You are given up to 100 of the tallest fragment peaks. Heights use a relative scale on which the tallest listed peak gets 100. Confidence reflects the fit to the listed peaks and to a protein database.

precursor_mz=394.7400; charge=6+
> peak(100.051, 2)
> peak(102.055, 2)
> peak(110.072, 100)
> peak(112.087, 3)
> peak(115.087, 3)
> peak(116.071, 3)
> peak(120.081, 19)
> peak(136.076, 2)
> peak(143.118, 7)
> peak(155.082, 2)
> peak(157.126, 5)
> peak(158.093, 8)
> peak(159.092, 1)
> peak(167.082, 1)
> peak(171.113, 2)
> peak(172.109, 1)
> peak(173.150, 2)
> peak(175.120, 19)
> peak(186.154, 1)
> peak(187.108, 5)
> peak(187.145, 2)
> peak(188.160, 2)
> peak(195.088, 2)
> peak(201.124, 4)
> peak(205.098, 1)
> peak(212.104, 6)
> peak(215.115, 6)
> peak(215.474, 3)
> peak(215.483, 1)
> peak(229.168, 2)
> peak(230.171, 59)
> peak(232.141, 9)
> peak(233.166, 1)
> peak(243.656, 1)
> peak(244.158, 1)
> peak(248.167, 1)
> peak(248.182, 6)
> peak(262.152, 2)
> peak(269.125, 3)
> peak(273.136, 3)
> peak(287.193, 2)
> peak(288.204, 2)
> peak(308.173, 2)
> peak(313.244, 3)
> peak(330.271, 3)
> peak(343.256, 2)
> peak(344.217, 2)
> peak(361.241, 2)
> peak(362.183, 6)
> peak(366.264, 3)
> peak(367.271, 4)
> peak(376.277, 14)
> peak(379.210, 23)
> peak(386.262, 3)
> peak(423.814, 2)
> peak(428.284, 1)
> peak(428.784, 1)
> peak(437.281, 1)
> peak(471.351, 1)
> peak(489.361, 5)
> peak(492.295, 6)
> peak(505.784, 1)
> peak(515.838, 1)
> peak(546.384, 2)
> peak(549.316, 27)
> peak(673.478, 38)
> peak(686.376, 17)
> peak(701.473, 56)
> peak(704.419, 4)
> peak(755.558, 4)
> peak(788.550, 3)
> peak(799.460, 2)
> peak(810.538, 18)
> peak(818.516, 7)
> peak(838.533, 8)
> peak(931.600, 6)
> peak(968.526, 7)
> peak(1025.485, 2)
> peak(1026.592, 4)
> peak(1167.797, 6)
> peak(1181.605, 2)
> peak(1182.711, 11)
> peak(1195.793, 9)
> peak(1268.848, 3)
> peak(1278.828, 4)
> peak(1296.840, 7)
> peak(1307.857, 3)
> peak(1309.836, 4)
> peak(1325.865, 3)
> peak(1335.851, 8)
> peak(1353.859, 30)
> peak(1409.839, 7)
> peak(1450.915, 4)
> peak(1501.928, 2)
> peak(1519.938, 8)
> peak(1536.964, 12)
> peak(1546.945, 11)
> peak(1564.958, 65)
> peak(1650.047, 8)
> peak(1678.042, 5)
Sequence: (tmt)-GGK(tmt)HK(tmt)TGPNLHGLFGR
ID confidence: high, 99%
Other candidates: none close
Modifications: a TMT 6/10/11-plex tag on the N-terminus, a TMT 6/10/11-plex tag on K3 and a TMT 6/10/11-plex tag on K5 | Error: +0.4 ppm | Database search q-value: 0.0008 | Precursor neutral mass: 2362.396 Da
Peaks accounted for: y1 +R 175.120, y2 +G 232.141, y3 +F 379.210, y4 +L 492.295, y5 +G 549.316, y6 +H 686.376, y7 +L 799.460, y9(2+) +PN 505.784, b1 +(tmt)-G 287.193, b2 +G 344.217, b3 +K(tmt) 701.473, b4 +H 838.533, b5 +K(tmt) 1195.793, b6 +T 1296.840, b7 +G 1353.859, b8 +P 1450.915, b9 +N 1564.958, b10 +L 1678.042, y1-NH3 158.093, y2-NH3 215.115, y3-NH3 362.183, b6-H2O 1278.828, b7-H2O 1335.851, b9-H2O 1546.945, a3 673.478, a4 810.538, a5 1167.797, a6 1268.848, a7 1325.865, a9 1536.964, a10 1650.047, internal-GL-CO 143.118, internal-GP 155.082, internal-GL 171.113, internal-HG 195.088, internal-FG 205.098, internal-PN 212.104, internal-GPN 269.125, internal-LHG 308.173, Imm-H 110.072, Imm-R-NH3 112.087, Imm-F 120.081, whole tag 230.171

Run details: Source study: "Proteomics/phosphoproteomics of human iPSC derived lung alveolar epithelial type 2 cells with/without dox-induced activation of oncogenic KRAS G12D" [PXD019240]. In terms of species, the sample is from Homo sapiens. Sample details: strain: iPSC line with NKX2-1 GFP and SFTPC tdTomato reporters; material: iPSC-derived alveolar epithelial type 2 cells; genotype: doxycycline-inducible KRAS G12D in AAVS1; extract: whole proteome; tmt mix: doxycycline vs vehicle. Enzyme used for proteolysis: trypsin. Data were collected on Q Exactive HF-X. Where isotope peaks gave a fragment's charge, it was converted to its singly charged m/z.